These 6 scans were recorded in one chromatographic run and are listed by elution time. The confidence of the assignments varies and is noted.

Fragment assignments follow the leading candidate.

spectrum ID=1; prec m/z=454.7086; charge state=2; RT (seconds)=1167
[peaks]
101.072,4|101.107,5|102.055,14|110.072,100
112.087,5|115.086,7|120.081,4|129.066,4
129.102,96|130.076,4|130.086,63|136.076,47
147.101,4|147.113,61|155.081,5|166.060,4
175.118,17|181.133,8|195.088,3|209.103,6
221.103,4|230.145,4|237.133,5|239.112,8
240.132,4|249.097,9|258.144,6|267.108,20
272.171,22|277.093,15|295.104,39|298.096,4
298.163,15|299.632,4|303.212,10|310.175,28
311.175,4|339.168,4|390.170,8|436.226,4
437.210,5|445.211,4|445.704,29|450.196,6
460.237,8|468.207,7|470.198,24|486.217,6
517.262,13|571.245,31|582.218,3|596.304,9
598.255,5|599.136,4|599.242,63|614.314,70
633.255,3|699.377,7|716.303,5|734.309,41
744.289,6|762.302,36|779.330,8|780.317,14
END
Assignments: imm K at 101.107, imm E at 102.055, imm H at 110.072, y1-H2O at 129.102, y1-NH3 at 130.086, y1 at 147.113, int. PG at 155.081, y2-H2O at 258.144, a2 at 267.108, b2-H2O at 277.093, b2 at 295.104, int. PGPS at 339.168, precursor-H2O(2+) at 445.704, y4 at 460.237, int. PGPSE at 468.207, y5 at 517.262, y6-H2O at 596.304, y6 at 614.314, a7 at 734.309, b7-H2O at 744.289, b7 at 762.302
Peptide matches:
* [+27.9949]-EHPGPSEK, 25%

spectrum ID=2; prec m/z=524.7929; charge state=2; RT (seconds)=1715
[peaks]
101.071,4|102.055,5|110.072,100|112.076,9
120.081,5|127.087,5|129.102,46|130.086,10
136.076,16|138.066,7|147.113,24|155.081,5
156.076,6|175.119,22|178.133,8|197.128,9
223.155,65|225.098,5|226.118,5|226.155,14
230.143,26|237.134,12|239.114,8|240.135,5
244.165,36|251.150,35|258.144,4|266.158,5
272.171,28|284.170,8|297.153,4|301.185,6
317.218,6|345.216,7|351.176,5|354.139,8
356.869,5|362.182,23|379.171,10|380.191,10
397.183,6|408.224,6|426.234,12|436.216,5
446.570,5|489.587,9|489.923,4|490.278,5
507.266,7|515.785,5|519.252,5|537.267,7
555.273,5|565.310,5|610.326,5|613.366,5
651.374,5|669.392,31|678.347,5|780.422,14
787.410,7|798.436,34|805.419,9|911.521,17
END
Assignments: imm E at 102.055, imm H at 110.072, y1-H2O at 129.102, y1-NH3 at 130.086, y1 at 147.113, a2 at 223.155, y2-H2O at 226.155, int. K[+27.9949]T-H2O at 240.135, y2 at 244.165, b2 at 251.150, int. K[+27.9949]T at 258.144, y3 at 345.216, b3-H2O at 362.182, b3 at 380.191, int. PAK[+27.9949]T at 426.234, precursor-H2O(2+) at 515.785, y6 at 669.392, y7-H2O at 780.422, b7-H2O at 787.410, y7 at 798.436, b7 at 805.419, y8 at 911.521
Peptide matches:
* HIEPAK[+27.9949]TPK, 80%
* HIEPAKT[+27.9949]PK, 10%

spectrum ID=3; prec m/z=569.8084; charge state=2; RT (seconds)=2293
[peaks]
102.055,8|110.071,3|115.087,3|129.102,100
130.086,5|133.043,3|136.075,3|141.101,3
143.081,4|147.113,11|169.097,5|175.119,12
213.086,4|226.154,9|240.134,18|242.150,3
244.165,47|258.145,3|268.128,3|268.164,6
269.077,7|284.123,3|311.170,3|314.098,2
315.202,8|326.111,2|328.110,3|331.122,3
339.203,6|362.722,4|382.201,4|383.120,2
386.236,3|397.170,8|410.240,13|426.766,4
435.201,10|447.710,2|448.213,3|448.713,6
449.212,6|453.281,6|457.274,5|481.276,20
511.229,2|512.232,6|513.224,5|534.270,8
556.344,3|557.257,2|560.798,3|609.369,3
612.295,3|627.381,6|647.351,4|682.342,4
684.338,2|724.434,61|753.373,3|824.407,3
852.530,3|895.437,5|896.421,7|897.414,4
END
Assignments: imm E at 102.055, y1-H2O at 129.102, y1-NH3 at 130.086, y1 at 147.113, y2-H2O at 226.154, int. AAP at 240.134, int. AVA at 242.150, y2 at 244.165, int. PAV at 268.164, b2-H2O at 269.077, int. AAAP at 311.170, y3 at 315.202, int. PAVA at 339.203, y8(2+) at 362.722, y4 at 386.236, b3-H2O at 397.170, int. PAVAA at 410.240, y9(2+) at 426.766, y5 at 457.274, int. PAVAAA at 481.276, b4 at 512.232, y6 at 556.344, precursor-H2O(2+) at 560.798, y7 at 627.381, b6 at 682.342, y8 at 724.434, b7 at 753.373, b8 at 824.407, y9 at 852.530, b9 at 895.437
Peptide matches:
* [+27.9949]-EEKPAVAAAPK, 75%

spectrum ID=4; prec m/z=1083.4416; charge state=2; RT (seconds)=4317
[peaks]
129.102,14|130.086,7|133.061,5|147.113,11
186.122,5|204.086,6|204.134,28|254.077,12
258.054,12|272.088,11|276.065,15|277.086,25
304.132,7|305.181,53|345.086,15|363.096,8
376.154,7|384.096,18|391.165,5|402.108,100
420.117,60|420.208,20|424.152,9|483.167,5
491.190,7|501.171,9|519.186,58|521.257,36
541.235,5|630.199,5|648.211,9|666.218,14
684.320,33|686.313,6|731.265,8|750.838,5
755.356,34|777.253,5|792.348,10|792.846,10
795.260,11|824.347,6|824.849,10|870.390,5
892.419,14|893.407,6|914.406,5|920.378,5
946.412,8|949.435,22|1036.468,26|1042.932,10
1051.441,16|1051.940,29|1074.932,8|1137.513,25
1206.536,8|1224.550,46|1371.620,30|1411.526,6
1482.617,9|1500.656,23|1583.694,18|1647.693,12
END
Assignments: y1-H2O at 129.102, y1-NH3 at 130.086, y1 at 147.113, y2-H2O at 186.122, y2 at 204.134, b2-H2O at 258.054, b2 at 276.065, int. M[+15.9949]E at 277.086, int. GVM[+15.9949] at 304.132, y3 at 305.181, b3-H2O at 345.086, b3 at 363.096, int. VM[+15.9949]E at 376.154, int. SGVM[+15.9949] at 391.165, b4-H2O at 402.108, b4 at 420.117, y4 at 420.208, int. M[+15.9949]EF at 424.152, a5 at 491.190, b5-H2O at 501.171, b5 at 519.186, y5 at 521.257, b6-H2O at 648.211, b6 at 666.218, y6 at 684.320, y13(2+) at 686.313, b7-CH4SO at 731.265, y14(2+) at 750.838, y7 at 755.356, b7-H2O at 777.253, y15-CH4SO(2+) at 792.348, y15-CH4SO(2+) iso1 at 792.846, b7 at 795.260, y15(2+) at 824.347, y15(2+) iso1 at 824.849, y8 at 892.419, y9 at 949.435, y10 at 1036.468, precursor-CH4SO(2+) at 1051.441, precursor-CH4SO(2+) iso1 at 1051.940, precursor-NH3(2+) at 1074.932, y11 at 1137.513, y12-H2O at 1206.536, y12 at 1224.550, y13 at 1371.620, b13 at 1411.526, y14 at 1500.656, y15-CH4SO at 1583.694, y15 at 1647.693
Peptide matches:
* [+27.9949]-SC[+57.0215]SGVM[+15.9949]EFSTSGHAYTDTGK, 90%
Elemental formula: C88H132N24O36S2 | Intensity explained: 89% | Bonds covered: 18 of 19

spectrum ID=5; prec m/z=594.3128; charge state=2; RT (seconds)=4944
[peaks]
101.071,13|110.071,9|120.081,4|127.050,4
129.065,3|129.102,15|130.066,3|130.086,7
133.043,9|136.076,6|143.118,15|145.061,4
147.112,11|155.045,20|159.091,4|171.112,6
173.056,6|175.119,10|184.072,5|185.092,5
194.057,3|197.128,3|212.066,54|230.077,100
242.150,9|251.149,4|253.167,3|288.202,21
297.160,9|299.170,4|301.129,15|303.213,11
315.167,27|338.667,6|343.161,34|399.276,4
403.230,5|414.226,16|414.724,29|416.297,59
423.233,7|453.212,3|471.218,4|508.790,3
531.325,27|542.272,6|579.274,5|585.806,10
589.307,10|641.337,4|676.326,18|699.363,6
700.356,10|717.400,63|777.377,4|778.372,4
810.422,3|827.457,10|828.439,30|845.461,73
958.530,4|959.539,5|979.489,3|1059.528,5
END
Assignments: imm Q at 101.071, y1-H2O at 129.102, y1-NH3 at 130.086, int. GI-CO at 143.118, a2 at 145.061, y1 at 147.112, b2-H2O at 155.045, imm W at 159.091, int. GI at 171.112, b2 at 173.056, b3-H2O at 212.066, b3 at 230.077, int. IQ at 242.150, int. GIQ at 299.170, y2 at 303.213, a4 at 315.167, b4 at 343.161, y3-NH3 at 399.276, y6-H2O(2+) at 414.226, y6-NH3(2+) at 414.724, y3 at 416.297, y6(2+) at 423.233, b5-H2O at 453.212, b5 at 471.218, y4 at 531.325, y5 at 717.400, y6-H2O at 827.457, y6-NH3 at 828.439, y6 at 845.461
Peptide matches:
* [+27.9949]-GSGIQWDLRK, 85%
Elemental formula: C52H82N16O16 | Intensity explained: 75% | Bonds covered: 8 of 9

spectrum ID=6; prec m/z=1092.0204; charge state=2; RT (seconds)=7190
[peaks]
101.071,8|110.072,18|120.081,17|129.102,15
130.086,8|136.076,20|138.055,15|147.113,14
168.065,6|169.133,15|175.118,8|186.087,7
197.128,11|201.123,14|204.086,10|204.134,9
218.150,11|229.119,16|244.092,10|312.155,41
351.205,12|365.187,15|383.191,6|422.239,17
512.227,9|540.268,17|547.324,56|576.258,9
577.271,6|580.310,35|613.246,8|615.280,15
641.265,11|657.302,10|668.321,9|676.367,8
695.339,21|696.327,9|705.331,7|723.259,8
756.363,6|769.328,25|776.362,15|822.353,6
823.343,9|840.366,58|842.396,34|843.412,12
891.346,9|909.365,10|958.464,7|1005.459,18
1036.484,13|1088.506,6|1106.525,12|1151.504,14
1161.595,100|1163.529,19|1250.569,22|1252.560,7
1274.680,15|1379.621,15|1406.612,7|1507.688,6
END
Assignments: imm Q at 101.071, imm F at 120.081, y1-H2O at 129.102, y1-NH3 at 130.086, imm Y at 136.076, y1 at 147.113, y2 at 204.134, y3 at 351.205, y5 at 547.324, int. PC[+71.0371]TLE at 615.280, y6 at 676.367, b8-H2O at 891.346, b8 at 909.365, y10 at 1161.595, y11 at 1274.680, b13 at 1507.688
Peptide matches:
* SVSDQDNYIPC[+71.0371]TLEPVFGK, 35%

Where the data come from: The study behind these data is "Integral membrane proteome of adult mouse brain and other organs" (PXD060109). Organism(s): Mus musculus. The sample: genotype: wild type; material: skeletal muscle; extract: integral membrane fraction (carbonate-extracted); time: adult. Digest: trypsin.